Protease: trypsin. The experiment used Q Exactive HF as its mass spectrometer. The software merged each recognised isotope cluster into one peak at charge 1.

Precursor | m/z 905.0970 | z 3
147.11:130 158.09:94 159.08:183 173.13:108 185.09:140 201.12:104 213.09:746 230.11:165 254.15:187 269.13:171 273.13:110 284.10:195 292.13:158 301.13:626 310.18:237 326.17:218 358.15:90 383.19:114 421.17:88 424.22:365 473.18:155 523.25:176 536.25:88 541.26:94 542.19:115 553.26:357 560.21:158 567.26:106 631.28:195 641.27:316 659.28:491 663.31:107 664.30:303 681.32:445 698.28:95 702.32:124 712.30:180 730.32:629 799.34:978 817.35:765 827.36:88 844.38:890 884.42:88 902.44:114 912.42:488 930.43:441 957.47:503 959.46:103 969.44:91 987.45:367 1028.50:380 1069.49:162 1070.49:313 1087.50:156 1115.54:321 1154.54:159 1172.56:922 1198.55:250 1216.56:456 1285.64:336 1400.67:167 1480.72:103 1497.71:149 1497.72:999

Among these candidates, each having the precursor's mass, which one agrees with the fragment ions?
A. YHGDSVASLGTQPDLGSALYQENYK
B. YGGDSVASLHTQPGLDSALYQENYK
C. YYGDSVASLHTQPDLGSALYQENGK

The answer is YHGDSVASLGTQPDLGSALYQENYK, option A. Matched b and y ions stand at 23 for A, 13 for B and 2 for C.

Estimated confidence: 0.99
Assigned peaks:
y1+	147.11
internal AS	159.08
internal SL-CO	173.13
internal PD-CO	185.09
internal SL	201.12
internal PD	213.09
internal TQ	230.11
a2+	273.13
internal YQ	292.13
b2+	301.13
y2+	310.18
internal PDL	326.17
b3+	358.15
internal PDLG	383.19
internal YQE	421.17
y3+	424.22
b4+	473.18
internal PDLGSA	541.26
y4+	553.26
b5+	560.21
a6+	631.28
b6-H2O+	641.27
b6+	659.28
y5-H2O+	663.31
y5-NH3+	664.30
y5+	681.32
a7+	702.32
b7-H2O+	712.30
b7+	730.32
b8-H2O+	799.34
b8+	817.35
y6-NH3+	827.36
y6+	844.38
a9+	902.44
b9-H2O+	912.42
b9+	930.43
y7+	957.47
a10+	959.46
b10-H2O+	969.44
b10+	987.45
y8+	1028.50
b11-H2O+	1070.49
y9+	1115.54
y10+	1172.56
b12-H2O+	1198.55
b12+	1216.56
y11+	1285.64
y12+	1400.67
y13+	1497.72